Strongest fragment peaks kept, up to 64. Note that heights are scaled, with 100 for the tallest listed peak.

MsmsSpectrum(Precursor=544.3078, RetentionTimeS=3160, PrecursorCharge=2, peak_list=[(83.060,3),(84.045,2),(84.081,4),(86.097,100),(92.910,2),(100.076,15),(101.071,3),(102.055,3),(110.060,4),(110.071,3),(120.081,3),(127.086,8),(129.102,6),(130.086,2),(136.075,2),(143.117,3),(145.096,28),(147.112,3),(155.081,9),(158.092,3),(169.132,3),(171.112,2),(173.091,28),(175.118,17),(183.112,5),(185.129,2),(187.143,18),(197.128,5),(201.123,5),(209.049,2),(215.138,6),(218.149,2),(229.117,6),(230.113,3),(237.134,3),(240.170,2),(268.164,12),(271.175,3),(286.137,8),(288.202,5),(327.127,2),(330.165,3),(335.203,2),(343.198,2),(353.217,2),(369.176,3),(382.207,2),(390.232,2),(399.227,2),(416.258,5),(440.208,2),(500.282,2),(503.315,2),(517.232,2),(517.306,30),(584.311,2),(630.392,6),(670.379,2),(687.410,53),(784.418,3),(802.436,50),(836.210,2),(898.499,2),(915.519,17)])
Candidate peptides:
1) ATLDGLTQLR: high
Error: -2.1 ppm
Matched intensity: 82%
Precursor neutral mass: 1086.601 Da
Residues the ladder does not order: A1-T2
Fragment annotation: Q-NH3 immonium (84.045); L/I immonium (86.097); Q immonium (101.071); int(GL-CO) (143.117); a2 (145.096); b2-H2O (155.081); y1-NH3 (158.092); int(GL) (171.112); b2 (173.091); y1 (175.118); int(TL-CO) (187.143); int(TL-H2O) (197.128); int(LD-CO) (201.123); int(TL) (215.138); int(LD) (229.117); int(TQ) (230.113); b3-H2O (268.164); y2-NH3 (271.175); int(LDG) (286.137); y2 (288.202); int(TLD) (330.165); y6-H2O 2+ (335.203); int(LTQ) (343.198); y3 (416.258); b5-H2O (440.208); y4-NH3 (500.282); y4 (517.306); y5 (630.392); y6-NH3 (670.379); y6 (687.410); y7 (802.436); y8-NH3 (898.499); y8 (915.519)

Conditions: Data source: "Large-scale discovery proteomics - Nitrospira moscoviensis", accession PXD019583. The sample was obtained from Nitrospira moscoviensis. Sample details: run type: fraction series; strain: M-1; genome: NZ_CP011801.1; material: cells; medium: NOB mineral salts medium with nitrite; setting: membrane bioreactor, steady state; extract: soluble protein fraction, high pH reversed-phase fractionated; fraction: high pH fraction 5. Protein cleavage by trypsin. Instrument used: Q Exactive.